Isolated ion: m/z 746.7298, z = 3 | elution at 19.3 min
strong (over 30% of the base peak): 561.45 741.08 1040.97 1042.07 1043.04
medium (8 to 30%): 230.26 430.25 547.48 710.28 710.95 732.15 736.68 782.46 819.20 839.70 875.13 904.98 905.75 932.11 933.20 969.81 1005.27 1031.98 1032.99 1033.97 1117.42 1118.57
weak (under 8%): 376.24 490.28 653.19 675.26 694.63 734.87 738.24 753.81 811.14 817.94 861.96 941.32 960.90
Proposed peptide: (+229.16)-AESSC(+57.02)K(+229.16)PSNSGGGANK(+229.16)
Estimated probability: 99%
Modified residues: a TMT 6/10/11-plex tag on the N-terminus, carbamidomethylation on C5, a TMT 6/10/11-plex tag on K6 and a TMT 6/10/11-plex tag on K16; Error: -0.1 ppm; Explained intensity: 36%; Bond coverage: 13 of 15; Neutral mass: 2237.168 Da; Stretches of unproven order: P7-S8
Peaks accounted for:
* 376.24 = y1
* 430.25 = b2
* 490.28 = y2
* 561.45 = b6++ or y3
* 653.19 = b8++
* 675.26 = y5
* 710.28 = b9++
* 732.15 = y6
* 738.24 = y11++
* 753.81 = b10++
* 782.46 = b11++
* 811.14 = b12++
* 817.94 = y12++
* 819.20 = y7
* 839.70 = b13++
* 875.13 = b14++
* 904.98 = y14++
* 932.11 = b15++
* 969.81 = y15++
* 1117.42 = y10
* 1118.57 = y10 iso1

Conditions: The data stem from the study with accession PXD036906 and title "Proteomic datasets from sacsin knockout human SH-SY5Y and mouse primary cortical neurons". The biological source of the sample is Mus musculus. Proteins were subjected to digestion with trypsin. The fragmentation method was CID. Fragment masses are of low resolution, good to about 0.5 m/z.